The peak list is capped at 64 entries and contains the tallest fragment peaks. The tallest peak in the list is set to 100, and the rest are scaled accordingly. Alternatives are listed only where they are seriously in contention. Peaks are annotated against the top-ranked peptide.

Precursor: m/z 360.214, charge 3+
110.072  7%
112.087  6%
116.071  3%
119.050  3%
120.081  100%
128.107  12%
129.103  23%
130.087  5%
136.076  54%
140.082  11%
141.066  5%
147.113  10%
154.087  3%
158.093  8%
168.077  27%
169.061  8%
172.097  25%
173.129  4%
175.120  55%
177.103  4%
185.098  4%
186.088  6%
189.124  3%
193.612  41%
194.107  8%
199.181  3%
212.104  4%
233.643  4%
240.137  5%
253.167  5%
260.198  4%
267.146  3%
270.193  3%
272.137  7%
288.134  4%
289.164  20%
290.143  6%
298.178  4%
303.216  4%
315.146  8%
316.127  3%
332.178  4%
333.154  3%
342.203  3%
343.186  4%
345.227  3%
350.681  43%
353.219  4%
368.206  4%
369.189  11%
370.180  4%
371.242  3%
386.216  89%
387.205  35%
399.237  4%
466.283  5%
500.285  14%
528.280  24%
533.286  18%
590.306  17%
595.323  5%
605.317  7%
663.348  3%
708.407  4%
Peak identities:
175.120 → y1
136.076 → imm. Y
158.093 → y1-17
112.087 → imm. R-17
466.283 → y3
595.323 → y4
240.137 → b2-18
233.643 → y3^2
298.178 → b5-18^2
353.219 → b3-18
708.407 → y5
303.216 → y2
Ranking: {"EKILEYKR": 0.98}
Modified residues: none | Calculated monoisotopic mass: 1077.6182 Da | Share of listed intensity explained: 19% | Backbone bonds with an ion: 5 of 7 | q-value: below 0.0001 | Neutral mass: 1077.620 Da

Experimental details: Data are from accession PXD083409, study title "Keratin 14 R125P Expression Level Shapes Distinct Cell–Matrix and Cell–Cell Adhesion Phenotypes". In terms of species, the sample is from Homo sapiens. Experimental condition: material: integrin adhesion complexes from keratinocytes; time: 72 h culture; extract: DTBP-crosslinked integrin adhesion complex isolation, in-gel trypsin digestion. Protease for the digest: trypsin. For these measurements the instrument was Q Exactive HF.